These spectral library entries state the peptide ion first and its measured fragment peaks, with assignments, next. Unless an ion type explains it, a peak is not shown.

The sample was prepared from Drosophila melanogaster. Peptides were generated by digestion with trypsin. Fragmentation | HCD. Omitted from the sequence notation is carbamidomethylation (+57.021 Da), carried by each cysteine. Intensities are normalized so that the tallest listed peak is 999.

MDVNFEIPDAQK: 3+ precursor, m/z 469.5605
558.291; 999 y5
120.081; 870 imm. F
129.103; 627 y1-H2O
147.113; 345 y1
102.056; 225 imm. E
279.649; 224 y5^2+
104.054; 205 imm. M
346.210; 182 y3
671.376; 164 y6
130.087; 147 y1-NH3
284.125; 146 PDA internal
461.239; 136 y4
412.184; 110 PDAQ internal
247.075; 108 b2
258.146; 79 y2-NH3
607.258; 72 b5
346.144; 68 b3
391.163; 68 NFE internal
101.072; 67 imm. Q
329.146; 64 DVN internal
460.186; 54 b4
Confidence: secure, 99%

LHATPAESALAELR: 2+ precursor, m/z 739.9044
1056.574; 999 y10
251.152; 866 b2
1228.655; 633 y12
322.189; 404 b3
1157.622; 351 y11
423.237; 248 b4
110.072; 217 imm. H
175.120; 211 y1
223.156; 174 a2
288.204; 130 y2
158.093; 120 y1-NH3
1210.645; 106 y12-H2O
759.438; 106 y7
102.056; 79 imm. E
405.226; 79 b4-H2O
310.151; 53 HAT internal
683.357; 48 y13^2+
Confidence: secure, 99%

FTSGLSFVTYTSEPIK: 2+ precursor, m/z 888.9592
120.082; 999 imm. F
938.486; 639 y8
1271.661; 612 y11
136.076; 560 imm. Y
357.251; 448 y3
1184.628; 425 y10
1037.555; 361 y9
221.130; 318 a2
1441.760; 277 y13
147.113; 257 y1
129.103; 252 y1-H2O
837.443; 190 y7
674.373; 177 y6
249.125; 162 b2
231.114; 158 b2-H2O
260.199; 144 y2
258.147; 139 SGL internal
478.266; 121 a5
1528.811; 120 y14
575.285; 116 b6-H2O
573.327; 113 y5
506.262; 84 b5
Confidence: secure, 99%

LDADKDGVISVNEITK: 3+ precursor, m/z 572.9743
790.434; 999 y7
814.398; 533 b8
604.333; 420 y5
903.519; 376 y8
129.103; 372 y1-H2O
229.119; 323 b2
201.124; 299 a2
703.402; 287 y6
430.195; 265 DADK internal
102.056; 236 imm. E
248.162; 206 y2
147.113; 143 y1
361.245; 130 y3
786.407; 114 a8
1174.642; 110 y11
715.329; 104 b7
543.279; 93 b5
301.151; 87 KDG internal
1059.615; 79 y10
490.288; 79 y4
400.220; 75 KDGV internal
130.087; 68 y1-NH3
796.387; 68 b8-H2O
658.306; 68 b6
343.162; 67 VNE internal
357.178; 60 NEI internal
744.901; 57 y14^2+
802.415; 56 y15^2+
927.480; 53 b9
415.184; 52 b4
230.151; 48 y2-H2O
272.125; 46 DGV internal
456.247; 45 VNEI internal
458.227; 42 NEIT internal
640.295; 40 b6-H2O
Confidence: secure, 99%

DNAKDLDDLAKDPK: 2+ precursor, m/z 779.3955
244.167; 999 y2
129.103; 575 y1-H2O
1314.627; 317 b12
147.113; 198 y1
230.078; 186 b2
1129.579; 179 y10
1296.610; 145 b12-H2O
226.156; 136 y2-H2O
544.239; 111 b5
130.087; 102 y1-NH3
1199.592; 88 b11
657.320; 82 b6
301.116; 75 b3
786.442; 66 y7
487.288; 65 y4
101.109; 53 imm. K
Confidence: secure, 99%

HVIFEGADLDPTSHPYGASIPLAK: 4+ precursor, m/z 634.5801
120.082; 999 imm. F
869.420; 560 b8
129.103; 554 y1-H2O
428.289; 442 y4
110.072; 391 imm. H
1016.582; 385 y10
720.393; 347 y14^2+ M+1
201.124; 311 y2-NH3
185.129; 276 LA internal
719.890; 271 y14^2+
147.114; 261 y1
683.353; 256 b6
157.134; 247 LA-CO internal
626.333; 243 b5
229.119; 241 DL internal
209.140; 217 a2
350.219; 213 b3
237.136; 207 b2
218.151; 204 y2
777.407; 170 y15^2+
497.288; 164 b4
332.209; 148 b3-H2O
136.076; 142 imm. Y
101.072; 125 GA-CO internal
130.087; 115 y1-NH3
754.388; 97 b7
423.200; 94 PTSH internal
183.150; 91 IP-CO internal
200.140; 88 y2-H2O
665.349; 88 b6-H2O
756.465; 87 y8
129.066; 86 GA internal
211.145; 79 IP internal
671.361; 76 y13^2+
244.093; 70 GAD internal
1153.650; 67 y11
102.056; 64 imm. E
159.077; 64 AS internal
282.182; 63 PLA internal
480.261; 52 y14^3+
187.072; 50 EG internal
344.146; 50 DLD internal
Confidence: secure, 99%